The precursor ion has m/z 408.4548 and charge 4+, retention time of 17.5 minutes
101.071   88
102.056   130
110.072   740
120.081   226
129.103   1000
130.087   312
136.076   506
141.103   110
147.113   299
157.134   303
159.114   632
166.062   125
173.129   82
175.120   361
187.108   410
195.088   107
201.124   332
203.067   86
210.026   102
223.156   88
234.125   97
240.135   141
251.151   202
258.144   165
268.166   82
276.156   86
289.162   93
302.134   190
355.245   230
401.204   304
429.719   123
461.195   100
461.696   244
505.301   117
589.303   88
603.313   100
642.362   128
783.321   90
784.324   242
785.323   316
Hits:
- VSVDLGSDSEHTKQ[Deamidated]K, high, 99%
PTMs: deamidation on Q14
Precursor mass error: +3.4 ppm
Cleavages seen: 7 of 14
Source protein: Cilia- and flagella-associated protein 43 (CFAP43, Q8NDM7)
Protein positions: 752-766
Peak labels:
101.071   88 ?
102.056   130 Imm-E
110.072   740 Imm-H
120.081   226 ?
129.103   1000 y_1-H2O
130.087   312 y_1-NH3
136.076   506 ?
141.103   110 ?
147.113   299 y_1
157.134   303 ?
159.114   632 a_2
166.062   125 ?
173.129   82 ?
175.120   361 ?
187.108   410 b_2
195.088   107 ?
201.124   332 ?
203.067   86 ?
210.026   102 ?
223.156   88 ?
234.125   97 ?
240.135   141 ?
251.151   202 ?
258.144   165 y_2-H2O
268.166   82 b_3-H2O
276.156   86 y_2
289.162   93 ?
302.134   190 int(SVD)
355.245   230 ?
401.204   304 b_4
429.719   123 y_7^2
461.195   100 ?
461.696   244 ?
505.301   117 y_4
589.303   88 ?
603.313   100 ?
642.362   128 y_5
783.321   90 ?
784.324   242 ?
785.323   316 ?

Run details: Sample: Homo sapiens. Sample conditions: material: ejaculated spermatozoa. Digest: trypsin. The method of fragmentation was HCD.